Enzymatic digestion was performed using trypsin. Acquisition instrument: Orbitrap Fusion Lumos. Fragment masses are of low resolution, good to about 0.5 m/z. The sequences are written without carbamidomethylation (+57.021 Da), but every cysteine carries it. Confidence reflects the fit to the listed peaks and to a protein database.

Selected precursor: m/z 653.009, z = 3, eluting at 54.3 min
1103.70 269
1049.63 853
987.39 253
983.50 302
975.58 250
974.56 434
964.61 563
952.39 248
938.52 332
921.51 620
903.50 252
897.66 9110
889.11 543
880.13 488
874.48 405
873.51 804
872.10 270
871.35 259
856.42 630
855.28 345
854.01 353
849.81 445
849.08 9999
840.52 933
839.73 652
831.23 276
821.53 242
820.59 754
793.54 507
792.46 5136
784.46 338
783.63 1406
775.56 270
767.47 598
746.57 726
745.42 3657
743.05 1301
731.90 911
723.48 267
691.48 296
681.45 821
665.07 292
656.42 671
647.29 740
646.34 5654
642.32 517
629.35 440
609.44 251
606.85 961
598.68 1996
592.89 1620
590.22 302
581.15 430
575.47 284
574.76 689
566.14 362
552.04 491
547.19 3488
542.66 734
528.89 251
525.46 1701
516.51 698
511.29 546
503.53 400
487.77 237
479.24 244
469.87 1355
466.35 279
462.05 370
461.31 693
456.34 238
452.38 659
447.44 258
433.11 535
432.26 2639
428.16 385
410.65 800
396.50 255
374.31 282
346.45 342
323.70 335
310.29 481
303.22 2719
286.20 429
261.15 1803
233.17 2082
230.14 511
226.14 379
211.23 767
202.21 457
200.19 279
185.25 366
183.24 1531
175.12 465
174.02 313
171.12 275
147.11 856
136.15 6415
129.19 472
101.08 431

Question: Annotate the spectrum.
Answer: y1+ +R at 175.12; y2+ +Q at 303.22; y3+ +E at 432.26; y4+ +D at 547.19; y5+ +V at 646.34; y6+ +V at 745.42; y7+ +Q at 873.51; y8+ +T at 974.56; y8++ at 487.77; y12++ at 743.05; y13++ +V at 792.46; y14++ +I at 849.08; y15++ +P at 897.66; b2+ +YP at 261.15; b3+ +I at 374.31; b8+ at 983.50; b10++ +TQ at 606.85; y2-NH3+ at 286.20; y7-NH3+ at 856.42; y13-H2O++ at 783.63; a2+ at 233.17; y15+++ or b10-NH3++ at 598.68; imm(Y) at 136.15; y3+ isotope at 433.11; y5+ isotope at 647.29; y6+ isotope at 746.57; y7+ isotope at 874.48; y8+ isotope at 975.58

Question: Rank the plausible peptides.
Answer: YPIVRPQETQVVDEQR
Match confidence: 99%
Could also be: none

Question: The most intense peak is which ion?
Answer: That's y14++ at m/z 849.08, in other words the last 14 residues (IVRPQETQVVDEQR), charge 2+.

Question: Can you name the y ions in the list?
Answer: y1, y2, y3, y4, y5, y6, y7, y8, y12, y13, y14 and y15.